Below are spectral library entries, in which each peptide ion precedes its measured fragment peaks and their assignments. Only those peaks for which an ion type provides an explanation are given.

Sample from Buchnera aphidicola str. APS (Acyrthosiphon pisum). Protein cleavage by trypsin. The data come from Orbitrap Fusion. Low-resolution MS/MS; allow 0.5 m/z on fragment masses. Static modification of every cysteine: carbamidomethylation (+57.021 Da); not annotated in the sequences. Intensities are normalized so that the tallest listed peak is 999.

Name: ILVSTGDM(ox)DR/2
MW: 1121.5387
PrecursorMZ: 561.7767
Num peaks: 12
175.12 307 y1
199.17 999 a2
227.21 673 b2
326.20 84 b3
609.32 168 y5
610.35 82 y5 isotope
710.34 183 y6
797.41 665 y7
798.34 107 y7 isotope
896.48 627 y8
897.47 139 y8 isotope
1009.53 110 y9
Match probability: 99%

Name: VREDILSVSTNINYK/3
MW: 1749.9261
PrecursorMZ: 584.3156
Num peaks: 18
136.17 406 imm(Y)
147.19 346 y1
424.27 243 y3
469.87 273 y8(2+)
500.33 999 b4 or b9(2+)
537.37 230 y4
613.39 955 b5
614.40 270 b5 isotope
651.43 341 y5
708.50 217 b6-H2O
726.41 413 b6
752.50 413 y6
813.49 614 b7
839.48 899 y7
840.48 314 y7 isotope
938.50 412 y8
939.56 304 y8 isotope
1025.63 231 y9
Match probability: 99%